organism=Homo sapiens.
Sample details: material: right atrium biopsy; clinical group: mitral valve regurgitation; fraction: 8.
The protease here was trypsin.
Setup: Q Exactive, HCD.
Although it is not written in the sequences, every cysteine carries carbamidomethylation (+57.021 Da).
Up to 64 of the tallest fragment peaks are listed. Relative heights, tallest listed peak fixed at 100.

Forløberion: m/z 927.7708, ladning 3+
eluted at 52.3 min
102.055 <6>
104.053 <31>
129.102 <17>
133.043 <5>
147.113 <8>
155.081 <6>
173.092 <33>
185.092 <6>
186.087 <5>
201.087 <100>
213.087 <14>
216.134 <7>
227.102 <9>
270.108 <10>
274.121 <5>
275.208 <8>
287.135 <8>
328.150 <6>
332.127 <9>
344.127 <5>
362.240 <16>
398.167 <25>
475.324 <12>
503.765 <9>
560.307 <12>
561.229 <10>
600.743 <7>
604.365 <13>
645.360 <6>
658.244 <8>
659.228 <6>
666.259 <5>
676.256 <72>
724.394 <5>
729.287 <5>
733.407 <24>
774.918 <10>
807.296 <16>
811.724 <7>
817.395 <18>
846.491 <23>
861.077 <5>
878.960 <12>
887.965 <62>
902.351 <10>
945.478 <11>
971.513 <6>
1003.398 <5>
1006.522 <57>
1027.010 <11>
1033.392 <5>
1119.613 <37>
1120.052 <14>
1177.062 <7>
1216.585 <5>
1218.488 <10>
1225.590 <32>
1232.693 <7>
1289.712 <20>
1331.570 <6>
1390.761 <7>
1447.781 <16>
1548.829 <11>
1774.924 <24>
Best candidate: AEMPDGQYDPETGTGLLCIEELSKK
Estimated probability: 0.99
Runners-up: nothing close
Modified residues: only the fixed ones | Formula: C118H189N29O44S2 | Precursor mass error: +0.8 ppm | From protein: Myomesin-3 (MYOM3, Q5VTT5) | Residues: 1158-1182 | Species: Homo sapiens | Precursor neutral mass: 2780.291 Da | Residues whose order the peaks leave open: A1-E2, D5-Q7, P10-E11
Labelled peaks: 147.113 (y1+); 275.208 (y2+); 362.240 (y3+); 475.324 (y4+); 604.365 (y5+); 733.407 (y6+); 846.491 (y7+); 1006.522 (y8+); 503.765 (y8++); 1119.613 (y9+); 560.307 (y9++); 1232.693 (y10+); 1289.712 (y11+); 645.360 (y11++); 1390.761 (y12+); 1447.781 (y13+); 724.394 (y13++); 1548.829 (y14+); 774.918 (y14++); 1774.924 (y16+); 887.965 (y16++); 945.478 (y17++); 1027.010 (y18++); 1177.062 (y21++); 1225.590 (y22++); 817.395 (y22+++); 861.077 (y23+++); 201.087 (b2+); 332.127 (b3+); 729.287 (b7+); 129.102 (y1-H2O+); 878.960 (y16-H2O++); 1216.585 (y22-H2O++); 173.092 (a2+); 185.092 (int(PD-CO)); 186.087 (int(GQ)); 213.087 (int(PD)); 216.134 (int(SK)); 227.102 (int(PE)); 270.108 (int(PDG)); 274.121 (int(LC)); 328.150 (int(PET)); 344.127 (int(MPD)); 398.167 (int(PDGQ)); 561.229 (int(PDGQY)); 676.256 (int(PDGQYD)); 102.055 (immonium E); 104.053 (immonium M); 133.043 (immonium C(cam))